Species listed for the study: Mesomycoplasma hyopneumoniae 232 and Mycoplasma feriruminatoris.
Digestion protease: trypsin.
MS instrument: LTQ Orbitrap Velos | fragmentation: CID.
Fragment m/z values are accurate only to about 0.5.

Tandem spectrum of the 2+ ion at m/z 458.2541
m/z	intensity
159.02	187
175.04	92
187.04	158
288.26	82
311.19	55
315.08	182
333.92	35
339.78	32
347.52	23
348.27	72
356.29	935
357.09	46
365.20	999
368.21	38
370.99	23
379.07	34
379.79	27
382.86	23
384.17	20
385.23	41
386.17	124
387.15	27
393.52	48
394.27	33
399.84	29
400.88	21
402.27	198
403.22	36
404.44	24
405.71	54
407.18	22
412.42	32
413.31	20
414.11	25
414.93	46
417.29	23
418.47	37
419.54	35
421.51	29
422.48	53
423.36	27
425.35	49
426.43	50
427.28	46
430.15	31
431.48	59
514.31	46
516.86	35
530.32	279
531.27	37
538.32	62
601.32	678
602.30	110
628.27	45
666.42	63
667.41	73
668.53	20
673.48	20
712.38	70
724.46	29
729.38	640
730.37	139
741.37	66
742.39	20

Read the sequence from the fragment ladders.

In neutral form, the 2+ precursor at m/z 458.2541 has a mass of 914.494 Da.

Here is the y series, read from the C-terminus and starting from water plus a proton (19.018):
y1 175.04: +156.02 = R
y2 288.26: +113.22 = L/I
y3 402.27: +114.01 = N
y4 530.32: +128.05 = K/Q
y5 601.32: +71.00 = A
y6 729.38: +128.06 = K/Q
From the end of the y ladder to the whole peptide (MH+): 186.12 = a gap, perhaps W, or A + D, or E + G, or S + V

From the N-terminus, the b series, with one proton (1.007) as its origin:
b ion 187.04: +186.03 = a gap, perhaps W, or A + D, or E + G, or S + V
b ion 315.08: +128.04 = K/Q
b ion 386.17: +71.09 = A
b ion 514.31: +128.14 = K/Q
b ion 628.27: +113.96 = N
b ion 741.37: +113.10 = L/I
MH+ minus water minus the last b ion: 156.12 = R

Combined: <gap 186.03>(K/Q)A(K/Q)NLR. These steps give only the mass of each gap. Mass does not tell L from I, so L stands for either.

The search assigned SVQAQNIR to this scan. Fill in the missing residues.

- SV: calculated 186.100, observed 186.03
The whole peptide comes to 914.493 Da, against 914.494 measured.

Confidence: very strong
Fragment assignments:
- 159.02: a_2
- 175.04: y_1
- 187.04: b_2
- 288.26: y_2
- 315.08: b_3
- 365.20: y_6++
- 368.21: b_4-H2O
- 384.17: y_3-H2O
- 385.23: y_3-NH3
- 386.17: b_4
- 387.15: b_4 M+1
- 402.27: y_3
- 403.22: y_3 M+1
- 514.31: b_5
- 530.32: y_4
- 531.27: y_4 M+1
- 601.32: y_5
- 602.30: y_5 M+1
- 628.27: b_6
- 712.38: y_6-NH3
- 729.38: y_6
- 730.37: y_6 M+1
- 741.37: b_7
- 742.39: b_7 M+1